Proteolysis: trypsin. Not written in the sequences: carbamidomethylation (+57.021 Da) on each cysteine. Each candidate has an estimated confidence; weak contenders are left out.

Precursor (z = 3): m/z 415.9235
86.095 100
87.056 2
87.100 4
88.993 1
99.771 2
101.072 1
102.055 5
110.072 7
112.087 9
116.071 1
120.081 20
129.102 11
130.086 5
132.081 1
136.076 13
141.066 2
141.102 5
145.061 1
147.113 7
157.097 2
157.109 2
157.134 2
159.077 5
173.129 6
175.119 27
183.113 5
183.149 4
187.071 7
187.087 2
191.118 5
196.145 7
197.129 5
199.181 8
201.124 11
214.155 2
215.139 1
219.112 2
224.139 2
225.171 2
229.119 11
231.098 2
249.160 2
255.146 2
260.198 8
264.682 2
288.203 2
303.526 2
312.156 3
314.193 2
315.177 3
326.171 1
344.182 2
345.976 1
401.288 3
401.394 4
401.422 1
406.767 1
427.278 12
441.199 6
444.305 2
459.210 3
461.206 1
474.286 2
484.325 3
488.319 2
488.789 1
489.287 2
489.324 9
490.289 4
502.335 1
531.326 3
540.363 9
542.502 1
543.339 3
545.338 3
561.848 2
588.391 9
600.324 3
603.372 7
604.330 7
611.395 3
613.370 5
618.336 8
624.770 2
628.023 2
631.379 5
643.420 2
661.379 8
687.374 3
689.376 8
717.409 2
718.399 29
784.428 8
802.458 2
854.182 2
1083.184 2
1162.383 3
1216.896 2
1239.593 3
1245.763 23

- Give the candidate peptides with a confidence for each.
  1) RLFGGSALLRR 99%

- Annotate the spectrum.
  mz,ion
86.095,imm(L/I)
112.087,imm(R-NH3)
120.081,imm(F)
157.109,y(1)-H2O+
175.119,y(1)+
314.193,y(2)-NH3+
427.278,y(3)-NH3+
444.305,y(3)+
474.286,b(4)+
488.789,y(9)++
540.363,y(4)-NH3+
545.338,y(10)++
600.324,b(6)-H2O+
611.395,y(5)-NH3+
618.336,b(6)+
661.379,a(7)+
689.376,b(7)+
802.458,b(8)+
1245.763,p+

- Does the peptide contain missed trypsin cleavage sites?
  Yes, 2: after R1 and R10.

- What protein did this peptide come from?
  Small ribosomal subunit protein uS4 (G4VTQ8), residues 69 to 79.

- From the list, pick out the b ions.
  b4, b6, b7 and b8.

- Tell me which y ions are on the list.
  y1, y3, y9 and y10.